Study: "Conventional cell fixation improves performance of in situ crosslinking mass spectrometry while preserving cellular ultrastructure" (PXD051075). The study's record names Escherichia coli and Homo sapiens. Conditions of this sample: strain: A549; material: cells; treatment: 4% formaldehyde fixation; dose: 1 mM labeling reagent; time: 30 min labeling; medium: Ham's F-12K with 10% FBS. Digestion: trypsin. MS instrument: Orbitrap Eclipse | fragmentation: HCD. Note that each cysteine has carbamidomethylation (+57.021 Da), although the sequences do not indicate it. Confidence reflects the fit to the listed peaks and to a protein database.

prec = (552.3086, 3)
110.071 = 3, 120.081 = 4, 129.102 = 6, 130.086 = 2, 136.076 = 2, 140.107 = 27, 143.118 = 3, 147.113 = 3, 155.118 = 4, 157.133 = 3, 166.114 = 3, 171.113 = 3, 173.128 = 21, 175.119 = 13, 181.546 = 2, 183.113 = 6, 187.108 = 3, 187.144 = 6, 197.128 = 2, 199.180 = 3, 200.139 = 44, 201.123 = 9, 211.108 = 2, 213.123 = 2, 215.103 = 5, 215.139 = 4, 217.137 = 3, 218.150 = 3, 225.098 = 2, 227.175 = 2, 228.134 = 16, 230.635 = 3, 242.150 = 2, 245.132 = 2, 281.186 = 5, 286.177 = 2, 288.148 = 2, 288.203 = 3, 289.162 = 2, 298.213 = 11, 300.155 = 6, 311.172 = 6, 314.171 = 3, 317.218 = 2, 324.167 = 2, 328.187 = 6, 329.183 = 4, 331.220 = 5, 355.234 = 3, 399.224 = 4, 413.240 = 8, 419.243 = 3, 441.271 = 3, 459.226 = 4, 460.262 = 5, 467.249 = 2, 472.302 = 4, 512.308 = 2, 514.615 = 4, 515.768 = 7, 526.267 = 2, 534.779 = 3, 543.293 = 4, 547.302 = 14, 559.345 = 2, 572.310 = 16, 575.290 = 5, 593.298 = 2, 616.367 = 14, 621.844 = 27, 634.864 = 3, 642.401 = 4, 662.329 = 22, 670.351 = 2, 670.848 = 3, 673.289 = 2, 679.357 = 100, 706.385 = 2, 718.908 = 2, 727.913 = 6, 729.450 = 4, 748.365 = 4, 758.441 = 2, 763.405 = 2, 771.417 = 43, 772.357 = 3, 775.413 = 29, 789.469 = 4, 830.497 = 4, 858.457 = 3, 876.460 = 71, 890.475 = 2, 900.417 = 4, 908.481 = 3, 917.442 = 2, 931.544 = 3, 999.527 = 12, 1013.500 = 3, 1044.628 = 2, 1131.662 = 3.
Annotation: 175.119 (y1), 331.220 (y2), 166.114 (y2++), 460.262 (y3), 230.635 (y3++), 575.290 (y4), 288.148 (y4++), 917.442 (y7), 459.226 (y7++), 515.768 (y8++), 572.310 (y9++), 621.844 (y10++), 679.357 (y11++), 771.417 (y12++), 514.615 (y12+++), 298.213 (b2), 413.240 (b3), 512.308 (b4), 673.289 (y5-NH3), 772.357 (y6-NH3), 900.417 (y7-NH3), 1013.500 (y8-NH3), 670.351 (y11-H2O++), 670.848 (y11-NH3++), 281.186 (b2-NH3), 328.187 (internal DVL), 355.234 (internal LLQ), 399.224 (internal K[Propionyl]DV), 441.271 (internal DVLL)
Leading candidate: LK[Propionyl]DVLLQVDDERR, 0.90
Theoretical neutral mass: 1653.9050 Da; Precursor error: -0.6 ppm; Intensity explained: 39%; Bonds covered: 10 of 12; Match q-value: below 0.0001; Protein: Myosin-9 (MYH9, P35579); Measured neutral mass: 1653.904 Da; Stretches of unproven order: Q7-D9